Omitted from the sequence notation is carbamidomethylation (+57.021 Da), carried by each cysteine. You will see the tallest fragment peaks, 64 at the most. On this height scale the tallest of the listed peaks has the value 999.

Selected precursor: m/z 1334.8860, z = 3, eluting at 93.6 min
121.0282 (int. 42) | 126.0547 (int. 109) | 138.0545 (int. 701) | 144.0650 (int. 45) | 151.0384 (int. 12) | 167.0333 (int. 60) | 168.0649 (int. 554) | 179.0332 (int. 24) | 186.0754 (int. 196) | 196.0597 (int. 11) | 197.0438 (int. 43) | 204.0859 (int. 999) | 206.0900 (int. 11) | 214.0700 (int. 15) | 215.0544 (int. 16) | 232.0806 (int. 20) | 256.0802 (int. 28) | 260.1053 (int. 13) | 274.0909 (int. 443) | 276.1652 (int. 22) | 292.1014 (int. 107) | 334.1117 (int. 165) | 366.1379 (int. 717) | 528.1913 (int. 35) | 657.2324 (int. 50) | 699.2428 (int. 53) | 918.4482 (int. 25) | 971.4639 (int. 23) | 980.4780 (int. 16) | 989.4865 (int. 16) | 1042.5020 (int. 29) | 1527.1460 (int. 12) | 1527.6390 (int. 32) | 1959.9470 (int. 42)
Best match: unassigned
Observed mass: 4001.636 Da

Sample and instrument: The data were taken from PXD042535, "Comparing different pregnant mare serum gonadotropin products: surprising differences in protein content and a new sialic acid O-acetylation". The sample was sourced from Equus caballus. Recorded for this sample: material: pregnant mare serum gonadotropin product; product: company D. Digestion was done with trypsin. Acquired on Q Exactive.